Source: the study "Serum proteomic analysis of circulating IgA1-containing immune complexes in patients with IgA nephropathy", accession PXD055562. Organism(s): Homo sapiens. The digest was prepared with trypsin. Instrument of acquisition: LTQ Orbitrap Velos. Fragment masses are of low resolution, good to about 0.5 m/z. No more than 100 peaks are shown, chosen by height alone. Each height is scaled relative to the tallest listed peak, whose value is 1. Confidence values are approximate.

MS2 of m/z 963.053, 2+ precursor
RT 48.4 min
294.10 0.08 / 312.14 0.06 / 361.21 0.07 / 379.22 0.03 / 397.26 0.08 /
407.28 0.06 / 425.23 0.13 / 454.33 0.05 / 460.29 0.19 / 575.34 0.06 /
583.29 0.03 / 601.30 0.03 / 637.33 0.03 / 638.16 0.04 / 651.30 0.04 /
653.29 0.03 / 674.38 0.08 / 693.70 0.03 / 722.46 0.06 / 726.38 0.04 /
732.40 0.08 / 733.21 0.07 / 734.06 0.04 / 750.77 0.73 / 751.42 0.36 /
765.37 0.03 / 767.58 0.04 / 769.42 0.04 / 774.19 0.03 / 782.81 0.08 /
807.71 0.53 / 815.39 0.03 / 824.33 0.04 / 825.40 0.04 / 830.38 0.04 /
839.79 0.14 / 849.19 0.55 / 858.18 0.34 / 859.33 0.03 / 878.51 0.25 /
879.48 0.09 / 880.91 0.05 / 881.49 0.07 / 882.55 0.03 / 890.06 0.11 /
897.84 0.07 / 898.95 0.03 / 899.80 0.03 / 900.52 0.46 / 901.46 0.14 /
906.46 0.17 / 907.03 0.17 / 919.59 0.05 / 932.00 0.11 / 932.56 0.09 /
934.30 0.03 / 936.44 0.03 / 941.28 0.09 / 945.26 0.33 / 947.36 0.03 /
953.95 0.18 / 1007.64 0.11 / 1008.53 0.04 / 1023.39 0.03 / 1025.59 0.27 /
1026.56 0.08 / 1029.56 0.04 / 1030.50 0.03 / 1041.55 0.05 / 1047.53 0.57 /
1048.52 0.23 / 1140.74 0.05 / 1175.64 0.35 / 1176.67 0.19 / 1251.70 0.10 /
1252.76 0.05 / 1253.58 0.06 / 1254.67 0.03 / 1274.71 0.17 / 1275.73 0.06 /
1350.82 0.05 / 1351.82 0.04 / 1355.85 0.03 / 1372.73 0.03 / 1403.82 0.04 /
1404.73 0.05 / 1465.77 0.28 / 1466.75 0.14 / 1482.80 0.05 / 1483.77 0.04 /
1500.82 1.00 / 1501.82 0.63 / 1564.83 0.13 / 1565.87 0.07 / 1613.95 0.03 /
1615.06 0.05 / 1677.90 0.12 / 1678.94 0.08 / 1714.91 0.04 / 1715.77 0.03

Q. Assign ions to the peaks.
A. 361.21 (y3), 460.29 (y4), 575.34 (y5), 674.38 (y6), 900.52 (y8), 1047.53 (y9), 1175.64 (y10), 1274.71 (y11), 1403.82 (y12), 1500.82 (y13), 750.77 (y13^2+), 1613.95 (y14), 807.71 (y14^2+), 1714.91 (y15), 858.18 (y15^2+), 906.46 (y16^2+), 312.14 (b3), 425.23 (b4), 651.30 (b6), 878.51 (b8), 1025.59 (b9), 1251.70 (b11), 1350.82 (b12), 1465.77 (b13), 1564.83 (b14), 1677.90 (b15), 890.06 (b16^2+), 1029.56 (y9-18), 1482.80 (y13-18), 849.19 (y15-18^2+), 294.10 (b3-18), 407.28 (b4-18), 732.40 (b7-18), 1007.64 (b9-18), 397.26 (a4), 722.46 (a7), 953.95 (prec-18^2+), 879.48 (b8 iso1), 901.46 (y8 iso1), 1026.56 (b9 iso1), 1048.52 (y9 iso1), 1176.67 (y10 iso1), 1252.76 (b11 iso1), 1275.73 (y11 iso1), 1351.82 (b12 iso1), 1466.75 (b13 iso1), 1501.82 (y13 iso1), 1565.87 (b14 iso1), 1678.94 (b15 iso1), 1715.77 (y15 iso1)

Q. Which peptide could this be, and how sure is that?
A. LPTLPEVKFPEVDVLTK
Posterior probability: 0.99

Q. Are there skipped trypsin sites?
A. Cleavage did not occur after K8; the total is 1.

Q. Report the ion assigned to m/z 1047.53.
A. m/z 1047.53 = y9; the last 9 residues (FPEVDVLTK), charge 1+.

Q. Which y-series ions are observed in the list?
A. y3, y4, y5, y6, y8, y9, y10, y11, y12, y13, y14, y15 and y16.

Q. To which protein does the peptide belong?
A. Apolipoprotein B-100 (APOB, P04114), residues 3783 to 3799.